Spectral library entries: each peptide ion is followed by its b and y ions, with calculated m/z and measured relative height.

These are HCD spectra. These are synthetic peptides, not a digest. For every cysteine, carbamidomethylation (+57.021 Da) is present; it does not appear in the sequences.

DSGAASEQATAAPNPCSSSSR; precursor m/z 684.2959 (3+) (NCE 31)
[175.12, 732] <y1>
[260.09, 333] <b3>
[262.15, 797] <y2>
[331.12, 308] <b4>
[342.14, 100] <y6++>
[349.18, 42] <y3>
[390.67, 639] <y7++>
[402.16, 143] <b5>
[447.69, 64] <y8++>
[496.22, 539] <y9++>
[523.25, 269] <y5>
[531.74, 18] <y10++>
[617.78, 30] <y12++>
[618.24, 104] <b7>
[653.30, 39] <y13++>
[683.28, 125] <y6>
[746.30, 81] <b8>
[780.33, 999] <y7>
[817.33, 46] <b9>
[894.37, 134] <y8>
[918.38, 133] <b10>
[968.43, 42] <y20++>
[989.42, 12] <b11>
[991.43, 834] <y9>
[1060.45, 102] <b12>
[1062.46, 130] <y10>
[1133.50, 124] <y11>
[1234.55, 46] <y12>

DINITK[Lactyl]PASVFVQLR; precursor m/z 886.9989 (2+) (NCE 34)
[175.12, 53] <y1>
[229.12, 123] <b2>
[288.20, 19] <y2>
[343.16, 258] <b3>
[416.26, 27] <y3>
[456.25, 47] <b4>
[508.80, 8] <y9++>
[515.33, 17] <y4>
[556.30, 4] <b10++>
[557.29, 30] <b5>
[608.86, 12] <y10++>
[662.40, 42] <y5>
[757.41, 13] <b6>
[761.47, 22] <y6>
[848.50, 37] <y7>
[919.54, 30] <y8>
[1016.59, 999] <y9>
[1216.70, 171] <y10>
[1317.75, 302] <y11>
[1430.84, 33] <y12>
[1544.88, 11] <y13>

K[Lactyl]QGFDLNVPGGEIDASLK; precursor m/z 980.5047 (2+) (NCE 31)
[147.11, 104] <y1>
[260.20, 37] <y2>
[329.18, 359] <b2>
[347.23, 45] <y3>
[386.20, 73] <b3>
[418.27, 91] <y4>
[533.29, 150] <y5>
[536.28, 11] <b9++>
[543.30, 3] <y11++>
[646.38, 80] <y6>
[648.30, 49] <b5>
[761.38, 25] <b6>
[775.42, 20] <y7>
[816.42, 14] <y16++>
[832.44, 69] <y8>
[850.91, 16] <b16++>
[875.43, 40] <b7>
[880.45, 9] <y17++>
[889.46, 26] <y9>
[907.45, 17] <b17++>
[974.49, 67] <b8>
[986.52, 999] <y10>
[1085.58, 78] <y11>
[1128.57, 3] <b10>
[1199.63, 56] <y12>
[1312.71, 33] <y13>
[1427.72, 70] <b13>
[1427.74, 70] <y14>
[1542.74, 4] <b14>
[1574.81, 28] <y15>
[1631.83, 13] <y16>

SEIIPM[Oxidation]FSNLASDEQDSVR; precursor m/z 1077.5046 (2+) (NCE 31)
[175.12, 103] <y1>
[217.08, 495] <b2>
[274.19, 54] <y2>
[330.17, 999] <b3>
[361.22, 115] <y3>
[443.25, 108] <b4>
[476.25, 41] <y4>
[604.30, 38] <y5>
[660.80, 4] <y12++>
[687.34, 18] <b6>
[733.35, 101] <y6>
[734.34, 36] <y13++>
[848.37, 170] <y7>
[856.38, 738] <y15++>
[912.93, 109] <y16++>
[935.41, 211] <y8>
[1006.44, 199] <y9>
[1033.99, 3] <y18++>
[1119.53, 59] <y10>
[1148.57, 14] <b10>
[1219.60, 8] <b11>
[1233.57, 54] <y11>
[1320.60, 115] <y12>
[1421.66, 1] <b13>
[1467.67, 74] <y13>
[1550.70, 26] <b14>
[1614.71, 17] <y14>
[1711.76, 238] <y15>
[1824.84, 4] <y16>

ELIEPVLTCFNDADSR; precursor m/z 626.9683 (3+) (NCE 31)
[175.12, 425] <y1>
[243.13, 999] <b2>
[262.15, 926] <y2>
[377.18, 197] <y3>
[412.68, 10] <y7++>
[448.22, 313] <y4>
[485.26, 331] <b4>
[492.70, 98] <y8++>
[563.24, 257] <y5>
[599.76, 31] <y10++>
[649.30, 29] <y11++>
[677.28, 506] <y6>
[681.38, 353] <b6>
[697.82, 102] <y12++>
[794.47, 116] <b7>
[824.35, 557] <y7>
[875.43, 24] <y15++>
[984.38, 315] <y8>
[1055.54, 10] <b9>
[1085.43, 368] <y9>
[1198.52, 159] <y10>

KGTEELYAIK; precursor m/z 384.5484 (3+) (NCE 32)
[147.11, 999] <y1>
[166.12, 12] <y3++>
[186.12, 33] <b2>
[247.65, 120] <y4++>
[260.20, 581] <y2>
[273.13, 2] <b5++>
[287.17, 33] <b3>
[304.19, 43] <y5++>
[331.23, 363] <y3>
[416.21, 120] <b4>
[483.76, 4] <y8++>
[494.30, 743] <y4>
[512.27, 4] <y9++>
[545.26, 453] <b5>
[607.38, 79] <y5>
[658.34, 270] <b6>
[736.42, 24] <y6>
[821.40, 18] <b7>
[892.44, 7] <b8>

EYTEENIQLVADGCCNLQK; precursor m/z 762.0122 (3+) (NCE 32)
[147.11, 599] <y1>
[275.17, 179] <y2>
[293.11, 30] <b2>
[388.26, 206] <y3>
[394.16, 57] <b3>
[411.68, 24] <y6++>
[502.30, 224] <y4>
[523.20, 68] <b4>
[533.23, 96] <y9++>
[652.25, 67] <b5>
[662.33, 250] <y5>
[766.29, 257] <b6>
[822.36, 168] <y6>
[879.37, 748] <b7>
[879.38, 748] <y7>
[881.42, 54] <y15++>
[994.41, 390] <y8>
[1007.43, 170] <b8>
[1065.45, 999] <y9>
[1120.52, 86] <b9>
[1164.51, 143] <y10>
[1277.60, 94] <y11>

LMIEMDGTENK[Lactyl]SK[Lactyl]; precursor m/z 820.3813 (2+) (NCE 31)
[245.13, 999] <b2>
[358.22, 110] <b3>
[454.22, 65] <y7++>
[487.26, 52] <b4>
[511.74, 7] <y8++>
[733.33, 20] <b6>
[749.37, 90] <y5>
[763.84, 7] <y12++>
[850.42, 99] <y6>
[907.44, 330] <y7>
[1022.46, 377] <y8>
[1153.50, 172] <y9>
[1282.55, 385] <y10>
[1395.63, 153] <y11>

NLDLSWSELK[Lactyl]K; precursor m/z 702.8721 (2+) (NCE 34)
[147.11, 292] <y1>
[228.13, 999] <b2>
[343.16, 605] <b3>
[347.23, 699] <y2>
[460.31, 294] <y3>
[543.28, 43] <b5>
[589.36, 239] <y4>
[676.39, 509] <y5>
[862.47, 365] <y6>
[949.50, 636] <y7>
[1062.58, 297] <y8>
[1177.61, 596] <y9>

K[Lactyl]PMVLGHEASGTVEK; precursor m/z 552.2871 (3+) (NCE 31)
[147.11, 999] <y1>
[276.16, 235] <y2>
[298.18, 163] <b2>
[349.70, 6] <b6++>
[429.22, 161] <b3>
[476.27, 72] <y4>
[479.24, 151] <y9++>
[482.75, 67] <b8++>
[507.75, 72] <y10++>
[518.27, 87] <b9++>
[528.29, 109] <b4>
[533.29, 157] <y5>
[561.78, 14] <b10++>
[564.29, 158] <y11++>
[590.29, 26] <b11++>
[613.82, 122] <y12++>
[620.33, 179] <y6>
[640.82, 90] <b12++>
[641.37, 6] <b5>
[679.34, 151] <y13++>
[691.36, 222] <y7>
[698.39, 107] <b6>
[727.87, 463] <y14++>
[754.87, 8] <b14++>
[820.40, 260] <y8>
[835.45, 44] <b7>
[957.46, 23] <y9>
[1014.49, 171] <y10>
[1127.57, 56] <y11>
[1179.58, 7] <b11>
[1226.64, 68] <y12>
[1280.63, 14] <b12>
[1357.68, 7] <y13>